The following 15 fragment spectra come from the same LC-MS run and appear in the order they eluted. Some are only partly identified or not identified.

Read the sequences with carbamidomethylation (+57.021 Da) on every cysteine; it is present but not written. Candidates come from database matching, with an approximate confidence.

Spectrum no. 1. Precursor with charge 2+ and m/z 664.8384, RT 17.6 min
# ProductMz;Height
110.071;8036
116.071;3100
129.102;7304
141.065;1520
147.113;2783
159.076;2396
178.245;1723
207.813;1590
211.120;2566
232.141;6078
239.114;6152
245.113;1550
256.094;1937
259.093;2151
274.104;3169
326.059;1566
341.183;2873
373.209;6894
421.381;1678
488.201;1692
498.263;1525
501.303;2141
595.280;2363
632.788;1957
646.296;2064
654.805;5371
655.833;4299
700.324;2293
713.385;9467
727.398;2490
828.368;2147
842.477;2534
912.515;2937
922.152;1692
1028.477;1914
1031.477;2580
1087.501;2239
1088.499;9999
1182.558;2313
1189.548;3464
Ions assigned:
y(1) +K: 147.113
y(3) +PE: 373.209
y(4) +K: 501.303
y(6) +PD: 713.385
y(8) +AK: 912.515
b(2) +GT: 159.076
b(3) +D: 274.104
b(5) +E(me)A: 488.201
b(8) +KPD: 828.368
b(11) +KPE: 1182.558
y(1)-H2O: 129.102
b(2)-H2O: 141.065
b(3)-H2O: 256.094
p-H2O++: 655.833
int. KPD: 341.183
Candidate sequences:
  GTDE(me)AKPDKPEK (confidence 90%)
Elemental formula: C56H93N15O22 | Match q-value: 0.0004

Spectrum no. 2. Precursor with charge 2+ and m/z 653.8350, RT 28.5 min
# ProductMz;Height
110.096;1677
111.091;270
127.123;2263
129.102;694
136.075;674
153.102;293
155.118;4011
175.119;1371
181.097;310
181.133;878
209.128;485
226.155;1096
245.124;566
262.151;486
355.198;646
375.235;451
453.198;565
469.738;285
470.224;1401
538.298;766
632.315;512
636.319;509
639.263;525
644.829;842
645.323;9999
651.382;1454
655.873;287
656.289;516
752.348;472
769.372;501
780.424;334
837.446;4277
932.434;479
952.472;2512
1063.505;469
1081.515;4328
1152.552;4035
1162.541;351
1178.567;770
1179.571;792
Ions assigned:
y(1) +R: 175.119
y(2) +S: 262.151
y(3) +I: 375.235
y(4) +Y: 538.298
y(5) +L: 651.382
y(6) +E: 780.424
y(7) +G: 837.446
y(8) +D: 952.472
y(9) +E: 1081.515
y(10) +A: 1152.552
b(1) +(+26)-K: 155.118
b(2) +A: 226.155
b(3) +E: 355.198
b(4) +D: 470.224
b(6) +GE: 656.289
b(7) +L: 769.372
b(8) +Y: 932.434
y(2)-NH3: 245.124
y(9)-H2O: 1063.505
b(2)-NH3: 209.128
b(4)-NH3: 453.198
b(6)-NH3: 639.263
b(7)-NH3: 752.348
a(1): 127.123
p-H2O++: 644.829
p-NH3++: 645.323
Imm-Y: 136.075
Candidate sequences:
  (+26)-KAEDGELYISR (confidence 90%)
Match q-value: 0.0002

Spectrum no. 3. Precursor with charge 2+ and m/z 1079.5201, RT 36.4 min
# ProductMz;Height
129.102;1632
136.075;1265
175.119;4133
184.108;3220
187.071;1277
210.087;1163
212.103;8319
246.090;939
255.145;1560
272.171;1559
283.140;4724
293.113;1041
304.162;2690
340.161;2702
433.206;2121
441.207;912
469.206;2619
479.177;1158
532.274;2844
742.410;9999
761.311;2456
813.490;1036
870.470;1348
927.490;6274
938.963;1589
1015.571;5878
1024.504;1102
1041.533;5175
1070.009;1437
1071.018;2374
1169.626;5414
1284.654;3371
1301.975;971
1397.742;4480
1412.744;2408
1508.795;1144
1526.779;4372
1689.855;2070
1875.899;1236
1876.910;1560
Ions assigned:
y(1) +R: 175.119
y(2) +E: 304.162
y(3) +E: 433.206
y(4) +V: 532.274
y(6) +PI: 742.410
y(7) +Q: 870.470
y(8) +G: 927.490
y(9) +N: 1041.533
y(10) +K: 1169.626
y(11) +D: 1284.654
y(12) +L: 1397.742
y(13) +E: 1526.779
y(14) +Y: 1689.855
y(16) +GE: 1875.899
b(2) +(+26)-NA: 212.103
b(3) +A: 283.140
b(4) +G: 340.161
b(5) +E: 469.206
b(7) +YE: 761.311
y(9)-NH3: 1024.504
a(2): 184.108
a(3): 255.145
a(5): 441.207
p-NH3++: 1071.018
int. GE: 187.071
int. EY: 293.113
int. GEYE: 479.177
Imm-Y: 136.075
y(16) iso1: 1876.910
Candidate sequences:
  (+26)-NAAGEYELDKNGQPIVEER (confidence 90%)
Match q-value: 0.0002

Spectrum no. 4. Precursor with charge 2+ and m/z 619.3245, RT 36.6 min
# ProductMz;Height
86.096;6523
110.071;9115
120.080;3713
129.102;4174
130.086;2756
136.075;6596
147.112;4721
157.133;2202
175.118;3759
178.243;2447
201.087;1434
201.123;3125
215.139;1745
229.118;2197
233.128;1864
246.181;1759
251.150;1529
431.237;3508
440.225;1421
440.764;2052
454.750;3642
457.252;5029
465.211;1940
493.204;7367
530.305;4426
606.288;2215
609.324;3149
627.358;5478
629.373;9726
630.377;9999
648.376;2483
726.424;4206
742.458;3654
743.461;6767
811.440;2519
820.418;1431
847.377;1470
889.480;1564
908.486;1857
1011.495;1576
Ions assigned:
y(1) +R: 175.118
y(4) +PAN: 457.252
y(6) +AV: 627.358
y(7) +V: 726.424
y(8) +Y: 889.480
b(2) +EA: 201.087
y(4)-NH3: 440.225
b(4)-H2O: 493.204
Imm-F: 120.080
Imm-Y: 136.075
Candidate sequences:
  EAFYVAVPANR with an M+1 precursor (confidence 99%)
Elemental formula: C57H85N15O16 | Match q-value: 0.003

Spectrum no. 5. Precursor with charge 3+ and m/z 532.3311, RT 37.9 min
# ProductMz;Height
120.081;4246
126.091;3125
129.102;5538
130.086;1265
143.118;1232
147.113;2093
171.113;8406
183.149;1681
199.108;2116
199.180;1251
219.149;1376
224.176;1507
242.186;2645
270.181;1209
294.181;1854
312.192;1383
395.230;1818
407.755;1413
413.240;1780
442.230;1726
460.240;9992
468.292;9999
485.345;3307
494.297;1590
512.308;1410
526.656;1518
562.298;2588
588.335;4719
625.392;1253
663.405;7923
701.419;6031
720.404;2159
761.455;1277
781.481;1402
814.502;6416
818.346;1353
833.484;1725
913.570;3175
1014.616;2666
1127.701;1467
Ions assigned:
y(1) +K: 147.113
y(4) +PTD: 460.240
y(5) +K: 588.335
y(6) +I: 701.419
y(7) +I: 814.502
y(7)++: 407.755
y(8) +V: 913.570
y(9) +T: 1014.616
y(10) +L: 1127.701
y(12)++ +PT: 663.405
b(1) +(ac)-K: 171.113
b(2) +V: 270.181
b(7): 781.481
y(1)-H2O: 129.102
y(1)-NH3: 130.086
y(4)-H2O: 442.230
a(1): 143.118
a(2): 242.186
p-NH3+++: 526.656
int. PT: 199.108
int. PTL-H2O: 294.181
int. PTL: 312.192
int. PTLT: 413.240
int. PTLTV: 512.308
int. PTLTVI: 625.392
Candidate sequences:
  (ac)-KVPTLTVIIKPTDK (confidence 85%)
Elemental formula: C74H131N17O21 | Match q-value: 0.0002

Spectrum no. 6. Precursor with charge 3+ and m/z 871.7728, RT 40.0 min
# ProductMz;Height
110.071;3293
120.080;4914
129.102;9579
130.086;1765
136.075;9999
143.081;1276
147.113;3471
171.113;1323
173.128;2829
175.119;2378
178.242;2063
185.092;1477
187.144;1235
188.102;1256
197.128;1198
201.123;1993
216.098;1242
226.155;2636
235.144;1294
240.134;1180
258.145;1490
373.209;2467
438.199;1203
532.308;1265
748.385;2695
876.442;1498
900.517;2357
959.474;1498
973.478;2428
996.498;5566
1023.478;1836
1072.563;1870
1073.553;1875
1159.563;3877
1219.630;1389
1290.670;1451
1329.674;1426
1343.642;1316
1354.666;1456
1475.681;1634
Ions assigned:
y(1) +K: 147.113
y(4) +KQE: 532.308
y(6) +SE: 748.385
y(7) +Q: 876.442
y(8) +M(ox): 1023.478
y(11) +AFL: 1354.666
b(2) +KP: 226.155
b(10): 996.498
b(11) +Y: 1159.563
b(13) +VA: 1329.674
y(1)-H2O: 129.102
y(1)-NH3: 130.086
y(2)-H2O: 258.145
y(8)-CH4SO: 959.474
y(9)-CH4SO: 1072.563
y(10)-CH4SO: 1219.630
y(11)-CH4SO: 1290.670
int. VA: 171.113
int. TV-CO: 173.128
int. QS-CO: 188.102
int. TV: 201.123
int. QS: 216.098
Imm-F: 120.080
Imm-Y: 136.075
Candidate sequences:
  KPTPADATVDYVAFLM(ox)QSEKQEK with an M+1 precursor (confidence 90%)
Elemental formula: C115H182N28O39S | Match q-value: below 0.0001

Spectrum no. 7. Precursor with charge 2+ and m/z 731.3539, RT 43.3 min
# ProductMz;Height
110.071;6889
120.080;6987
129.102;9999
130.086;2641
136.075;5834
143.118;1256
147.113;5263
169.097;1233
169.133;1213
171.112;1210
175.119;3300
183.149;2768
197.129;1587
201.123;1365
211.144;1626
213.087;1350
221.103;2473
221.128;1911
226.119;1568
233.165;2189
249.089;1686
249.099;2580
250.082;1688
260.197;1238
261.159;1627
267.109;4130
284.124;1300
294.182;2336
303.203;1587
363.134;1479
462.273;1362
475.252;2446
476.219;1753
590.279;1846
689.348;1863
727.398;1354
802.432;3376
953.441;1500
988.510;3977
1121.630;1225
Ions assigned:
y(1) +K: 147.113
y(2) +F: 294.182
y(4) +PA: 462.273
y(8): 953.441
b(2) +IF: 261.159
y(1)-H2O: 129.102
y(1)-NH3: 130.086
a(2): 233.165
Imm-F: 120.080
Candidate sequences:
  IFTFAEQM(diox)PAFK (confidence 40%)

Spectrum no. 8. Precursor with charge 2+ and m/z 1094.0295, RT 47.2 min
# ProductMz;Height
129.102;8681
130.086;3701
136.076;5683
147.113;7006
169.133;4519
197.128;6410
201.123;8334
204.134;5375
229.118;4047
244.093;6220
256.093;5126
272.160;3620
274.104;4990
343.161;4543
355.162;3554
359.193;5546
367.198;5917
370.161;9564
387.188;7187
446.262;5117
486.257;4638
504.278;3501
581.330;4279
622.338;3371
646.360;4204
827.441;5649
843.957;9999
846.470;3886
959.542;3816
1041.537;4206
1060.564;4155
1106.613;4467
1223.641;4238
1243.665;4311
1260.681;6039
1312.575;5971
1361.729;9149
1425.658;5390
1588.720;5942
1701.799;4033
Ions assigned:
y(1) +K: 147.113
y(10): 1312.575
y(11) +I: 1425.658
y(12) +Y: 1588.720
y(13) +L: 1701.799
b(3) +GTD: 274.104
b(4) +I: 387.188
b(5) +V: 486.257
y(1)-H2O: 129.102
y(1)-NH3: 130.086
y(2)-H2O: 272.160
b(3)-H2O: 256.093
b(6)-H2O: 581.330
a(4): 359.193
Imm-Y: 136.076
Candidate sequences:
  GTDIVLYIDDDCKEFLE(me)K (confidence 35%)

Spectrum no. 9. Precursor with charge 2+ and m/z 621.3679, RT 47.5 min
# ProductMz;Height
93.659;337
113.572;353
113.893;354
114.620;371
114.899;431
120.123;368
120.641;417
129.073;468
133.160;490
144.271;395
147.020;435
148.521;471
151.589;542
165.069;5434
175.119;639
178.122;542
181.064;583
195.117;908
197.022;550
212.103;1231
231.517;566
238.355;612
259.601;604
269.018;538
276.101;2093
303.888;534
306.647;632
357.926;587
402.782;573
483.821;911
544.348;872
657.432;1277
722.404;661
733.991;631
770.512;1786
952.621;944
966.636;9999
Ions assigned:
y(1) +R: 175.119
y(4) +E(me)II: 544.348
y(5) +L: 657.432
y(6) +L: 770.512
y(8) +PV: 966.636
y(8)++: 483.821
b(2) +M(ox)Q: 276.101
b(2)-CH4SO: 212.103
Candidate sequences:
  M(ox)QPVLLE(me)IIR (confidence 85%)
Elemental formula: C56H100N14O15S | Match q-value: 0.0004

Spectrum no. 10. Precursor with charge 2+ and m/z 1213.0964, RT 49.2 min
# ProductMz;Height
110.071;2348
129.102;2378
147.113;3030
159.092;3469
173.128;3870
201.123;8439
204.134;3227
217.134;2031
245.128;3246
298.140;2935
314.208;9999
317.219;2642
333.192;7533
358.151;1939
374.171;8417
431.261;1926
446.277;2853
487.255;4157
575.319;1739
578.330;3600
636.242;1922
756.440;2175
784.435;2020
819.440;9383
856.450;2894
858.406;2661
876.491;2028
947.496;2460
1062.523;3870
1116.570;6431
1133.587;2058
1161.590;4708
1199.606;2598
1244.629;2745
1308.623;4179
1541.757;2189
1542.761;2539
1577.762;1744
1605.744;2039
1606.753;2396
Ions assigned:
y(1) +K: 147.113
y(2) +W: 333.192
y(3) +L: 446.277
y(4) +E: 575.319
y(6) +PF: 819.440
y(9) +PAE: 1116.570
b(2) +TV: 201.123
b(3) +L: 314.208
b(7): 784.435
b(8) +Y: 947.496
b(9) +D: 1062.523
b(10) +V: 1161.590
b(11) +M(ox): 1308.623
y(1)-H2O: 129.102
y(10)-CH4SO: 1199.606
b(11)-CH4SO: 1244.629
b(14)-CH4SO: 1541.757
a(2): 173.128
a(7): 756.440
int. PF-CO: 217.134
int. PF: 245.128
int. PAE: 298.140
int. YGH: 358.151
int. EPF: 374.171
int. PFEL: 487.255
Imm-H: 110.071
Imm-W: 159.092
b(14)-CH4SO iso1: 1542.761
Candidate sequences:
  TVLIYGHYDVM(ox)PAEPFELWK with an M+1 precursor (confidence 99%)
Elemental formula: C116H166N24O31S | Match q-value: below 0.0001

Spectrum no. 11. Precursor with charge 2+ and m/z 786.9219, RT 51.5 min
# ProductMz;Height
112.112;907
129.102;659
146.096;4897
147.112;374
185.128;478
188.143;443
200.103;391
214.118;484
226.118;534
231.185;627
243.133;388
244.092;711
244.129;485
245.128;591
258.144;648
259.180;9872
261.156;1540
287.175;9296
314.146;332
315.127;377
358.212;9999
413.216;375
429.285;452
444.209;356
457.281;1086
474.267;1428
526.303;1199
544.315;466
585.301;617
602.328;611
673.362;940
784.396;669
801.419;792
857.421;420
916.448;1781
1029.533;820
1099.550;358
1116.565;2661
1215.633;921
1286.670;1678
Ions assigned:
y(1) +K: 147.112
y(2) +N: 261.156
y(4) +NV: 474.267
y(5) +Q: 602.328
y(6) +A: 673.362
y(7) +Q: 801.419
y(8) +D: 916.448
y(9) +I: 1029.533
y(10) +S: 1116.565
y(11) +V: 1215.633
y(12) +A: 1286.670
b(2) +(+26)-IF: 287.175
b(3) +A: 358.212
b(4) +V: 457.281
b(5) +S: 544.315
y(1)-H2O: 129.102
y(2)-NH3: 244.129
y(5)-NH3: 585.301
y(7)-NH3: 784.396
b(5)-H2O: 526.303
a(1): 112.112
a(2): 259.180
a(4): 429.285
int. QA: 200.103
int. NV: 214.118
int. DQ: 244.092
int. AVS: 258.144
int. AQN: 314.146
int. AQNV: 413.216
int. SIDQ: 444.209
Candidate sequences:
  (+26)-IFAVSIDQAQNVNK (confidence 85%)
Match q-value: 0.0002

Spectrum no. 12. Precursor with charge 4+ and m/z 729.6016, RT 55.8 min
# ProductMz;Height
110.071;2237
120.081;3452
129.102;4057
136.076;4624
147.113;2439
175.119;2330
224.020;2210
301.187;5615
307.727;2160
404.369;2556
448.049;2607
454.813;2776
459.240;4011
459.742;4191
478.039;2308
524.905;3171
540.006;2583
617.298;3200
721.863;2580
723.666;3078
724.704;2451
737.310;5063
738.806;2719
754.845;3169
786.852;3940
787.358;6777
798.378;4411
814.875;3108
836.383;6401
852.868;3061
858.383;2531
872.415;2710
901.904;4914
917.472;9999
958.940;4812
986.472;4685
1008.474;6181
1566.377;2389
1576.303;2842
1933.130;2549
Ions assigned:
y(1) +K: 147.113
y(3) +PG: 301.187
y(9): 917.472
y(9)++: 459.240
y(15)++: 798.378
y(18)++ +GTY: 958.940
y(19)++ +V: 1008.474
b(7): 787.358
y(1)-H2O: 129.102
Imm-Y: 136.076
y(9)++ iso1: 459.742
Candidate sequences:
  VPM(ox)DINTIVGTYDVVMPVPGAVYEPGK with a calcium ion in place of two protons (+37.947 Da) (unlocalised) (confidence 40%)

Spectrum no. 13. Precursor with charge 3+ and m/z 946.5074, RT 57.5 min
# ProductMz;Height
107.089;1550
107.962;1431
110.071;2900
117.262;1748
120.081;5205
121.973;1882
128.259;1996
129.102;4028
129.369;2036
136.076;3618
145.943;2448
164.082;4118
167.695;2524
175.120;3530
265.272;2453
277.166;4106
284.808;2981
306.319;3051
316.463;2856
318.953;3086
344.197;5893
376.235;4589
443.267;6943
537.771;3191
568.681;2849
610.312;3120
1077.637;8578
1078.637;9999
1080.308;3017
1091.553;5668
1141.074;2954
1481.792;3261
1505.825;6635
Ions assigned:
y(9): 1077.637
y(13): 1505.825
b(1) +(+26)-H: 164.082
b(2) +L: 277.166
b(3) +V: 376.235
b(10): 1091.553
b(11)++ +Q: 610.312
y(1)-H2O: 129.102
b(10)-NH3++: 537.771
int. PFV: 344.197
int. PFVV: 443.267
Imm-H: 110.071
Imm-F: 120.081
y(9) iso1: 1078.637
Candidate sequences:
  (+26)-HLVKEDGSQAQLGEELPFVVIEFVK (confidence 40%)

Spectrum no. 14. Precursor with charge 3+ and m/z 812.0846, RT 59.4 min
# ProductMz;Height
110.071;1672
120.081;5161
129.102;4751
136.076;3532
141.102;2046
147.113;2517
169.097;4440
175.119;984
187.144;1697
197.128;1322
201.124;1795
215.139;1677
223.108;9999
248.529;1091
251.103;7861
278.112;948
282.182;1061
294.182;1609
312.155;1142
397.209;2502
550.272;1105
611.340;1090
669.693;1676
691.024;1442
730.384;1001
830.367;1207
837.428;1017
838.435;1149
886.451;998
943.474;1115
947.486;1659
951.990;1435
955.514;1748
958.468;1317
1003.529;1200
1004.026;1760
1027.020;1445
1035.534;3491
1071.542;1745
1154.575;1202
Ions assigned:
y(1) +K: 147.113
y(2) +F: 294.182
y(7): 830.367
y(8) +K: 958.468
y(9) +I: 1071.542
y(14)++: 837.428
y(18)++: 1035.534
b(2) +SY: 251.103
y(1)-H2O: 129.102
y(18)-CH4SO++: 1003.529
y(18)-NH3++: 1027.020
b(17)-NH3++: 951.990
a(2): 223.108
int. PA-CO: 141.102
int. PA: 169.097
int. TL-CO: 187.144
int. TL-H2O: 197.128
int. TL: 215.139
int. IPA: 282.182
int. PALD: 397.209
int. PALDTL: 611.340
Imm-F: 120.081
Imm-Y: 136.076
y(18)-CH4SO++ iso1: 1004.026
Candidate sequences:
  SYIPALDTLLQM(ox)IKDSNGYFK with an M+1 precursor (confidence 90%)
Elemental formula: C111H173N25O34S | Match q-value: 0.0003

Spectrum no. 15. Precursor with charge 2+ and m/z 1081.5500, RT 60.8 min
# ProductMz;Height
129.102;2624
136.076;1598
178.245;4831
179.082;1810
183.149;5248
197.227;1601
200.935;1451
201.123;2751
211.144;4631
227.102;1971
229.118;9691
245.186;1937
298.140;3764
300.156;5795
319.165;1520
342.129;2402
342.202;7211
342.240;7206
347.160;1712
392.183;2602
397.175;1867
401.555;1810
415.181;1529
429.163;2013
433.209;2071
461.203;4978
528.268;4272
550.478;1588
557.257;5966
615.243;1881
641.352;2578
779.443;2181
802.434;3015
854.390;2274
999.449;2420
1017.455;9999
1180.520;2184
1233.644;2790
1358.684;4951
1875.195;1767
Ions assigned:
y(2) +LL: 245.186
y(3) +P: 342.240
y(7): 802.434
y(12): 1358.684
b(2) +DL: 229.118
b(3) +L: 342.202
b(5) +AD: 528.268
b(6) +L: 641.352
a(2): 201.123
int. PEA: 298.140
int. LAD: 300.156
int. PED: 342.129
int. DLY: 392.183
int. PEDS: 429.163
int. PEAY: 461.203
int. PEDSK: 557.257
Imm-Y: 136.076
Candidate sequences:
  DLLADLYPEDSKPEAYPLL (confidence 90%)
Elemental formula: C100H152N20O33 | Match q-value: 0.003

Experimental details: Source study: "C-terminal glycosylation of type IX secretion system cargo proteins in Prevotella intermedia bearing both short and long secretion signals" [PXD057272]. Source species: Prevotella intermedia ATCC 25611 = DSM 20706. Anaerobic culture 24 h; membrane, vesicle and culture fluid fractions; partial TFMS deglycosylation; SDS-PAGE into 12 gel segments, in-gel trypsin digestion; nanoLC-MS/MS on Orbitrap Fusion Lumos with FAIMS (-25/-45 V), HCD and targeted CID. Conditions of this sample: strain: ATCC 25611; medium: brain-heart infusion and tryptic soy broth with hemin, vitamin K and cysteine; time: 24 h growth. The proteins underwent trypsin digestion. Spectra were acquired on Orbitrap Fusion Lumos.